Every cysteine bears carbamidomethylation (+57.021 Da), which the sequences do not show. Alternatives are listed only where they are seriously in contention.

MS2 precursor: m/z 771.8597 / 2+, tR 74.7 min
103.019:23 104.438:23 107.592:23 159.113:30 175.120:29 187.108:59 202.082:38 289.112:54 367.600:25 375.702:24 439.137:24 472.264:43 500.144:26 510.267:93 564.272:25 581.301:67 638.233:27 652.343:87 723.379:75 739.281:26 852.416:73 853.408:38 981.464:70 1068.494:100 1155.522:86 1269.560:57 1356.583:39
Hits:
  VSSNSSEEAAASTFR - 99%
Error: +5.9 ppm
Share of listed intensity explained: 76%
Bonds covered: 11 of 14
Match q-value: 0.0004
Source protein: Maintenance of Photosystem II under High light 2 C-terminal domain-containing protein (LOC112285928, A0A2K1K7B4)
Location: 162-176
Stretches of unproven order: V1-S2, S12-F14
What each peak is:
159.113,a2
175.120,y1
187.108,b2
202.082,internal SN
289.112,internal SSN
510.267,y4
564.272,y5-NH3
581.301,y5
652.343,y6
723.379,y7
852.416,y8
981.464,y9
1068.494,y10
1155.522,y11
1269.560,y12
1356.583,y13

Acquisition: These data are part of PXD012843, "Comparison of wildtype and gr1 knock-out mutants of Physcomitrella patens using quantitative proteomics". Species: Physcomitrium patens. The sample: material: protonema; treatment: low light; mixed genotypes: wild type background (plastid roGFP2 sensor line) and gr1 knockout. Enzyme used for proteolysis: trypsin. The spectra come from Q Exactive, and fragmentation was by HCD.